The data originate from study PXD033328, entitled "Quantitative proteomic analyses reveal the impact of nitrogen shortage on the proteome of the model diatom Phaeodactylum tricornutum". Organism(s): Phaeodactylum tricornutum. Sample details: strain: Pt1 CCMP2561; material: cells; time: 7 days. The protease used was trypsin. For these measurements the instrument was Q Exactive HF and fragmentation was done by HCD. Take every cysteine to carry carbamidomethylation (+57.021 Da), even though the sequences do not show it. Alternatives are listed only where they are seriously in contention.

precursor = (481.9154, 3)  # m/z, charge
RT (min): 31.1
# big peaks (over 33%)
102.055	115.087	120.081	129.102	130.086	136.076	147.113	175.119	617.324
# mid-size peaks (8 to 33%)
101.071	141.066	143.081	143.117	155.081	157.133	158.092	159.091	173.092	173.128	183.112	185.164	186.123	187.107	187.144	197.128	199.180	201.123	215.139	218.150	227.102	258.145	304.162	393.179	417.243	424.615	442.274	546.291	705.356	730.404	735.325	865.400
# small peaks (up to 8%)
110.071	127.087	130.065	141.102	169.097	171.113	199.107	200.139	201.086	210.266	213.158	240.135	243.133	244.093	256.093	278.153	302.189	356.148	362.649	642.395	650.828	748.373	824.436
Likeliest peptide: EKTPEEIAEIER
How sure: 0.98
Modifications: none
Matched intensity: 24%
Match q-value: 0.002
Source protein: Uncharacterized protein (PHATRDRAFT_38299, B7G5H8)
Protein positions: 360-371
Measured neutral mass: 1442.724 Da
Order not fixed by the main ion series: E1-K2, T3-E6
Identified fragments: 175.119 y1, 304.162 y2, 417.243 y3, 546.291 y4, 617.324 y5, 730.404 y6, 258.145 b2, 158.092 y1-NH3, 240.135 b2-H2O, 102.055 a1, 356.148 internal-PEE